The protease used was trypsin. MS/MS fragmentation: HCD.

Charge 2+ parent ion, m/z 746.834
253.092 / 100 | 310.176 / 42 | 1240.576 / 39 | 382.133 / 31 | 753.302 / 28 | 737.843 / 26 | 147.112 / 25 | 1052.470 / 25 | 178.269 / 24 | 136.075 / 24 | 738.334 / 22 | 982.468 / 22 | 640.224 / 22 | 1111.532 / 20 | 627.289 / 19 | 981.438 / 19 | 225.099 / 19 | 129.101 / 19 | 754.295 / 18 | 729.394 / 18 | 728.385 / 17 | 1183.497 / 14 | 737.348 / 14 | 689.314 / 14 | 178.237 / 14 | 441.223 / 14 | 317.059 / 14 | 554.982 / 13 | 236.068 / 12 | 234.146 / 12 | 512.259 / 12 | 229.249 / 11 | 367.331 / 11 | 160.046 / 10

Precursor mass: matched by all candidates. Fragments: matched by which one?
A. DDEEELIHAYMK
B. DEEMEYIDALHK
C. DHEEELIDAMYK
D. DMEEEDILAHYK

DHEEELIDAMYK, listed as C.

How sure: 99%
Ions assigned: 129.10 -> y1-H2O; 136.08 -> Imm-Y; 147.11 -> y1; 225.10 -> a2; 253.09 -> b2; 310.18 -> y2; 382.13 -> b3; 441.22 -> y3; 512.26 -> y4; 627.29 -> y5; 640.22 -> b5; 689.31 -> y11++; 737.84 -> precursor-H2O++; 738.33 -> precursor-NH3++; 753.30 -> b6; 1052.47 -> b9; 1111.53 -> y9; 1183.50 -> b10; 1240.58 -> y10